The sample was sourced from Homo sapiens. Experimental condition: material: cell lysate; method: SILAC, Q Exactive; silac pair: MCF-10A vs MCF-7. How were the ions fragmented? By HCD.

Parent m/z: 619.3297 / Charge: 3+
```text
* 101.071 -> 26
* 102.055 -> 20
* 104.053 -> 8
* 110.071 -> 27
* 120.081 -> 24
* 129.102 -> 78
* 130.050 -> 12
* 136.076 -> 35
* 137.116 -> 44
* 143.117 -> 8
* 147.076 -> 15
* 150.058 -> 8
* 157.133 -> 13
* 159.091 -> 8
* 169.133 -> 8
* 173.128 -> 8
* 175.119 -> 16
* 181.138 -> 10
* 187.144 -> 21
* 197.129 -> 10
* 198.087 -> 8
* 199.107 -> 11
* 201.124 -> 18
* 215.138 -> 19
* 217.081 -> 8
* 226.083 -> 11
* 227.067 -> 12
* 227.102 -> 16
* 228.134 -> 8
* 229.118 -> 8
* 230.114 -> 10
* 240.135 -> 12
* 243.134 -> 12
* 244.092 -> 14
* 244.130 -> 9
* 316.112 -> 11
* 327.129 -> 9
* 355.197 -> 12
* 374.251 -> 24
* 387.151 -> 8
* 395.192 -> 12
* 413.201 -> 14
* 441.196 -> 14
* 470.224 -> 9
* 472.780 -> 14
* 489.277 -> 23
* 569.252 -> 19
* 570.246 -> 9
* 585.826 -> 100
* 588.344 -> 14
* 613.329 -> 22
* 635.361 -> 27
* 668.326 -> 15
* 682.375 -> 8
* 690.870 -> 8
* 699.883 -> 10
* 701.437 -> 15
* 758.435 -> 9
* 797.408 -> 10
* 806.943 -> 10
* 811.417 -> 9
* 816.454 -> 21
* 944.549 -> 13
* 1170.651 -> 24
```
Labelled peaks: a(1) = 101.071, immonium E = 102.055, int. VP-CO = 169.133, y(1) = 175.119, int. TI-CO = 187.144, int. VP = 197.129, int. PE-CO = 199.107, int. EV-CO = 201.124, int. TI = 215.138, int. DT = 217.081, b(2)-H2O = 226.083, b(2)-NH3 = 227.067, int. PE = 227.102, int. EV = 229.118, int. IE = 243.134, b(2) = 244.092, int. KD = 244.130, b(3)-H2O = 327.129, int. PEK = 355.197, y(3) = 374.251, b(4)-NH3 = 441.196, int. PEKD = 470.224, y(8) 2+ = 472.780, y(4) = 489.277, b(5)-H2O = 569.252, b(5)-NH3 = 570.246, y(10) 2+ = 585.826, y(5) = 588.344, precursor-H2O 3+ = 613.329, y(11) 2+ = 635.361, b(6)-H2O = 668.326, int. PEKDLV = 682.375, y(12)-H2O 2+ = 690.870, y(12) 2+ = 699.883, y(6) = 701.437, b(14)-NH3 2+ = 797.408, y(14) 2+ = 806.943, y(7) = 816.454, y(8) = 944.549, y(10) = 1170.651
Assignment: QDTIEVPEKDLVDKAR - 0.99
Formula: C79H134N22O29
Error: -0.8 ppm
Explained intensity: 63%
Backbone bonds with an ion: 11 of 15
Protein: DNA replication licensing factor MCM2 (MCM2, P49736)
Position in protein: 855-870
Protein's organism: Homo sapiens
Measured neutral mass: 1854.967 Da